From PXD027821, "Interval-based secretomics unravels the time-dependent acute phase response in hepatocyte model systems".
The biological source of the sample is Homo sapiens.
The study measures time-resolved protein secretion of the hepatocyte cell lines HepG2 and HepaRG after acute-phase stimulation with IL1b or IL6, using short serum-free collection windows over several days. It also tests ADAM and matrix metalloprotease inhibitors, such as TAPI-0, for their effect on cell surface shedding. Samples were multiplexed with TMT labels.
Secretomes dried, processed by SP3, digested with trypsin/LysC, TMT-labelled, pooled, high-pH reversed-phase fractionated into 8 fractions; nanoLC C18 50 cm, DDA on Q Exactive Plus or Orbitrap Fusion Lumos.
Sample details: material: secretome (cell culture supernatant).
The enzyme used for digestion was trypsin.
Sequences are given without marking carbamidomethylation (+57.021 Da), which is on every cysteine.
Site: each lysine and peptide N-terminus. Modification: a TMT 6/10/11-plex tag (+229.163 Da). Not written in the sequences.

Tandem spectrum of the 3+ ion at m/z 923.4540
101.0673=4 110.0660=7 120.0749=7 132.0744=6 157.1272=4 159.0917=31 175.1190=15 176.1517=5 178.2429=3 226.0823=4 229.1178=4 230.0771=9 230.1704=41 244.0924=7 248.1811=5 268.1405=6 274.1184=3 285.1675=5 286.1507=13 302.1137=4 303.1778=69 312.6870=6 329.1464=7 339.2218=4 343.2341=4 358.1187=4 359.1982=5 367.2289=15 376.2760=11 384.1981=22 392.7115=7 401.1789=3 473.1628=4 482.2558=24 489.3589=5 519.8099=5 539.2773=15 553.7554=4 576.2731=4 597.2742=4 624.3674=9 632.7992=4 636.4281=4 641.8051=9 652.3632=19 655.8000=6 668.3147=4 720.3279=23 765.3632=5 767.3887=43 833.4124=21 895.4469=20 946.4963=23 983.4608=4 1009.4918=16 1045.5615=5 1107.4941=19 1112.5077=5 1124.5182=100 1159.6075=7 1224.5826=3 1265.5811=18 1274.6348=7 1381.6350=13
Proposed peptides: {"HDGLDQNDWAIDNVLISGSADQR": "secure"}
PTMs: only the fixed ones
Intensity explained: 80%
Protein match: Reelin (RELN, P78509)
Taxon: Homo sapiens
Matched peaks:
101.0673=4(?) 110.0660=7(?) 120.0749=7(?) 132.0744=6(?) 157.1272=4(?) 159.0917=31(imm. W) 175.1190=15(y1) 176.1517=5(?) 178.2429=3(?) 226.0823=4(?) 229.1178=4(internal-LD) 230.0771=9(internal-ND) 230.1704=41(tag ion) 244.0924=7(internal-DQ) 248.1811=5(?) 268.1405=6(?) 274.1184=3(internal-DW-CO) 285.1675=5(y2-H2O) 286.1507=13(y2-NH3) 302.1137=4(internal-DW) 303.1778=69(y2) 312.6870=6(?) 329.1464=7(internal-DNV) 339.2218=4(?) 343.2341=4(?) 358.1187=4(?) 359.1982=5(?) 367.2289=15(b1) 376.2760=11(?) 384.1981=22(b5(2+)) 392.7115=7(?) 401.1789=3(y3-NH3) 473.1628=4(internal-DQND) 482.2558=24(b2) 489.3589=5(?) 519.8099=5(?) 539.2773=15(b3) 553.7554=4(b8-H2O(2+)) 576.2731=4(y5) 597.2742=4(?) 624.3674=9(a4) 632.7992=4(?) 636.4281=4(?) 641.8051=9(?) 652.3632=19(b4) 655.8000=6(b9(2+)) 668.3147=4(?) 720.3279=23(y7) 765.3632=5(?) 767.3887=43(b5) 833.4124=21(y8) 895.4469=20(b6) 946.4963=23(y9) 983.4608=4(?) 1009.4918=16(b7) 1045.5615=5(y10) 1107.4941=19(b8-NH3) 1112.5077=5(?) 1124.5182=100(b8) 1159.6075=7(y11) 1224.5826=3(b21-H2O(2+)) 1265.5811=18(?) 1274.6348=7(y12) 1381.6350=13(b10)